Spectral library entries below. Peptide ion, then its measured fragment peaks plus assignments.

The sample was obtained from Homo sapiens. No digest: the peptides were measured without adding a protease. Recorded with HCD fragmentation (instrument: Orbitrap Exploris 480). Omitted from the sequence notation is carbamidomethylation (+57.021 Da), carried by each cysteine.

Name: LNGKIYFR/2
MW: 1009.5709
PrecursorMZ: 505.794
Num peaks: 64
110.072 39
113.108 39
114.055 28
116.071 28
120.081 65 immonium F
129.102 551
131.118 38
132.066 32
136.076 53 immonium Y
141.102 88
149.045 28
155.118 32
169.098 37
172.072 32 internal NG
175.119 222 y1
183.113 210
186.124 225 internal GK
190.144 32
200.140 70 a2
211.108 133 b2-NH3
228.135 145 b2
248.105 30
255.145 35
264.182 28
265.129 41
266.116 34
267.146 40 b3-H2O
283.141 239
285.155 66 b3
300.065 50
300.167 49 internal NGK
301.057 60
305.161 52 y2-NH3
311.138 39 internal YF
322.189 105 y2
363.719 92 y5^2
378.213 56
392.236 256
392.732 39
395.240 46 b4-H2O
396.222 84 b4-NH3
413.253 36 b4
419.996 52
431.732 68
440.739 136 y7-NH3^2
449.251 452 y7^2
468.226 42 y3-NH3
477.333 43
485.251 599 y3
487.312 126
488.274 120
496.318 40
496.788 100 parent-H2O^2
497.280 153 parent-NH3^2
526.331 52 b5
598.336 999 y4
726.430 173 y5
766.431 38 y6-NH3
783.452 798 y6
862.461 43
863.454 36
880.470 147 y7-NH3
897.495 306 y7
908.464 206
Certainty: 99%

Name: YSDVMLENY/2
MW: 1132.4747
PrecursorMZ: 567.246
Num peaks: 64
114.055 39
119.050 49
120.081 43
125.071 35
129.103 130
130.050 31
136.062 35
136.076 999 immonium Y
136.089 31
147.102 51
165.053 167
165.070 108
167.066 36
172.109 55
178.086 32
182.081 357 y1
187.107 39
209.056 32
215.140 50 internal LE-CO
216.066 29
217.137 102 internal ML-CO
223.108 67 a2
226.082 80 internal EN-H2O
231.076 38
231.116 44 internal VM
233.093 60 b2-H2O
237.087 81
239.089 100
243.134 64 internal LE
244.093 44 internal EN
245.132 93 internal ML
250.120 47
251.102 74 b2
261.087 47
262.071 122
278.114 28 y2-H2O
279.097 178 y2-NH3
284.009 34
296.124 149 y2
302.136 112 internal SDV
344.125 232
345.186 28
346.145 40 internal DVM
348.118 91 b3-H2O
366.130 283 b3
374.172 39 internal MLE
390.130 56
404.146 31
405.188 28
433.176 55 internal SDVM
437.202 146 a4
459.227 31 internal DVML
465.200 131 b4
489.204 32
497.173 51
503.217 43
520.237 41 y4-H2O
521.172 55
546.264 43
549.255 93
549.353 46
596.239 68 b5
610.264 31
709.333 29
Certainty: 99%

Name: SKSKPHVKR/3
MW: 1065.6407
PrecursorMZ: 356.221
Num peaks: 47
110.071 25 immonium H
112.113 28
113.107 39
115.087 23
122.507 13
125.108 16
129.102 438
129.115 21 immonium R
133.444 13
140.118 14
175.119 54 y1
198.124 17 b2-H2O
212.406 15
216.135 52 b2
233.910 16
235.119 21
267.999 24
268.980 22
269.980 85
270.175 25 y4^2
285.010 396
286.010 999
287.007 35
301.230 17
303.217 20 y2
304.020 74
313.530 17
318.701 160 y5^2
321.534 32
327.212 18 y8^3
338.249 36
338.865 18
340.039 43
346.759 97
347.257 114
347.760 118
350.544 38 parent-NH3^3
359.028 29
374.082 164
382.752 28 y6^2
402.282 38 y3
410.114 17
426.264 61 y7^2
469.784 39
539.340 23 y4
620.706 13
636.391 134 y5
Certainty: 98%

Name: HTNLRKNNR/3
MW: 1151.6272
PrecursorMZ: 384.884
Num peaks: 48
110.071 999 immonium H
112.087 45 immonium R-NH3
113.071 18
115.087 27
129.102 27
138.067 11
156.077 17
166.098 29
175.119 61 y1
195.088 18
200.139 10
211.120 16 a2
216.098 21 internal TN
226.083 10
239.115 35 b2
289.161 14 y2
358.530 12
364.203 11
370.209 16
373.205 78
375.774 22
376.270 29
378.880 321 parent-H2O^3
392.235 12 y6-NH3^2
400.747 21 y6^2
403.205 37 y3
440.746 11
449.254 50 y7-NH3^2
457.768 126 y7^2
477.767 13
478.270 17
483.264 11
485.282 10 internal TNLR
486.280 53
489.764 20 b8^2
491.271 48
496.259 14
498.778 14
499.284 36 y8-H2O^2
499.779 104 y8-NH3^2
504.772 60
508.292 547 y8^2
513.284 210
531.301 64 y4
670.375 19 y5-NH3
783.459 16 y6-NH3
841.465 15
859.476 23
Certainty: 99%

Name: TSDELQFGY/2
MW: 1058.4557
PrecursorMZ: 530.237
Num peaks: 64
116.071 41
119.049 30
120.081 999 immonium F
123.044 30
129.066 51
129.102 60
130.050 26
136.076 707 immonium Y
143.082 34
147.044 28
147.102 35
161.093 120 a2
165.054 347
165.068 37
171.077 33 b2-H2O
172.108 34
177.103 70 internal FG-CO
182.081 979 y1
189.087 69 b2
193.097 355
197.130 31
203.066 58 internal SD
205.097 193 internal FG
215.139 35
217.082 28 internal DE-CO
225.124 54
231.114 63
239.103 641 y2
242.151 106 internal LQ
243.132 36
245.077 204 internal DE
248.140 46 internal QF-CO
258.125 26
259.109 33
276.134 35 internal QF
286.104 105 b3-H2O
304.115 148 b3
314.099 26 internal SDE-H2O
326.172 26
332.109 123 internal SDE
337.656 29
341.148 26
353.183 51
358.161 123 internal DEL
386.173 102 y3
405.163 54 a4
415.146 112 b4-H2O
417.185 26
433.157 267 b4
445.193 55 internal SDEL
496.218 44 y4-H2O
500.240 28
501.224 27
510.221 37
512.246 42
518.246 85 a5
528.230 99 b5-H2O
535.206 29
544.197 26
546.243 148 b5
563.266 43
638.282 26
656.289 71 b6-H2O
674.299 90 b6
Certainty: 99%